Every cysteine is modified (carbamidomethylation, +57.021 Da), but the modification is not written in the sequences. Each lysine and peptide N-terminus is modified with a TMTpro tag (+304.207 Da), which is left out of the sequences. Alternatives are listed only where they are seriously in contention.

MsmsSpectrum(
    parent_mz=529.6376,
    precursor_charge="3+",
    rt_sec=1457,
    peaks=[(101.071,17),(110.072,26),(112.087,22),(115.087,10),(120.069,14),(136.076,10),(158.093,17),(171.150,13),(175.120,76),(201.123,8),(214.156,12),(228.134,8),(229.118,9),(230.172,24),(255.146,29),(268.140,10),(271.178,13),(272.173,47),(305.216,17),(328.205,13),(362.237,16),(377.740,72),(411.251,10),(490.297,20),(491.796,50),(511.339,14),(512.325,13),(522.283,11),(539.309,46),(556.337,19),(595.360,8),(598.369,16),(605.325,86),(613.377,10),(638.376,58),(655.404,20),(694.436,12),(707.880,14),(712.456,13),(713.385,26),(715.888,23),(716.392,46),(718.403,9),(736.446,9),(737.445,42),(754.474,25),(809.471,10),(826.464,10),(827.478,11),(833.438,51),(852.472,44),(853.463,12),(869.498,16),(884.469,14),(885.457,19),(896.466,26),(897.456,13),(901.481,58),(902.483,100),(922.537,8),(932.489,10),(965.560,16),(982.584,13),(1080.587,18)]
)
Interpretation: GQDLDVVQRPR (99%)
PTMs: only the fixed ones | Elemental formula: C61[13C]7H116N20[15N]2O21 | Cleavages seen: 9 of 10 | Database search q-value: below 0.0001 | Protein: Plexin-B1 (Plxnb1, Q8CJH3) | Residues the ladder does not order: Q8-R9
Peak identities: 101.071: Imm-Q; 112.087: Imm-R-NH3; 158.093: y1-NH3; 175.120: y1; 201.123: internal DL-CO; 228.134: internal VQ; 229.118: internal DL; 255.146: y2-NH3; 272.173: y2; 305.216: cleaved tag; 328.205: y5(2+); 362.237: b1; 377.740: y6(2+); 411.251: y3-NH3; 490.297: b2; 491.796: y8(2+); 539.309: y4-NH3; 556.337: y4; 605.325: b3; 638.376: y5-NH3; 655.404: y5; 718.403: b4; 737.445: y6-NH3; 754.474: y6; 833.438: b5; 852.472: y7-NH3; 869.498: y7; 965.560: y8-NH3; 982.584: y8; 1080.587: y9-NH3

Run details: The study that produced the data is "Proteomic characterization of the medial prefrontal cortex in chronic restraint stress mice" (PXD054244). The material is from Mus musculus. Experimental condition: material: medial prefrontal cortex. The protease used was trypsin. Measurements were performed with Orbitrap Fusion Lumos as the instrument.